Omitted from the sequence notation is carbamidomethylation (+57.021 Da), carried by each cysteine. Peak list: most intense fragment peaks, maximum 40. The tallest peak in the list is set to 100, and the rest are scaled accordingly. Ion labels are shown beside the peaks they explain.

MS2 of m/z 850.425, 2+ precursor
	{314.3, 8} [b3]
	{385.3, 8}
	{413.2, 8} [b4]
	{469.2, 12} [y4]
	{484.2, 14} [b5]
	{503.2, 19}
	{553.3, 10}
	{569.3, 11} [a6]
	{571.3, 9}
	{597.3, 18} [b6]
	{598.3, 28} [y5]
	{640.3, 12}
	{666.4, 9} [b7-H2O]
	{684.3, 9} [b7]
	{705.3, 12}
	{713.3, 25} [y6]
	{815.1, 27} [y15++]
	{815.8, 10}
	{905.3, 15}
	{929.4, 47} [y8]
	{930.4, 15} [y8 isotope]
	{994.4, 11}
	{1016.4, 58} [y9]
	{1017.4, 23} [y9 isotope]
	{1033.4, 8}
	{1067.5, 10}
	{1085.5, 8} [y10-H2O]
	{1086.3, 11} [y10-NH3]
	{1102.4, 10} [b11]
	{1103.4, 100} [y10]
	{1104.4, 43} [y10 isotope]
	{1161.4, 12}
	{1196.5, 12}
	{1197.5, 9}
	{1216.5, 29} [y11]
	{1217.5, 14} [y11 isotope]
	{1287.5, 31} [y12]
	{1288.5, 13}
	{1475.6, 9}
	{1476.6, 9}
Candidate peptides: {"AELVAISSSEDEGNLR(+10.01)": "99%"}
PTMs: a heavy SILAC label on R16
Chemical formula: C63[13C]6H116N16[15N]4O29
Monoisotopic mass: 1698.8300 Da
Explained intensity: 75%
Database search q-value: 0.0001

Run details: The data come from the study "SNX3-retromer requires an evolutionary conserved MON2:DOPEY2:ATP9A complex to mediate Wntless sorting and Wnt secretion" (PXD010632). Sampled organism(s): Homo sapiens. Conditions of this sample: strain: RPE-1; material: cell lysate; extract: GFP nanotrap immunoprecipitation; silac channels: GFP (light), GFP-SNX3 (medium), GFP-SNX12 (heavy). The peptides result from digestion with trypsin. Spectra were recorded on LTQ Orbitrap Velos using CID fragmentation. Low-resolution MS/MS; allow 0.5 m/z on fragment masses.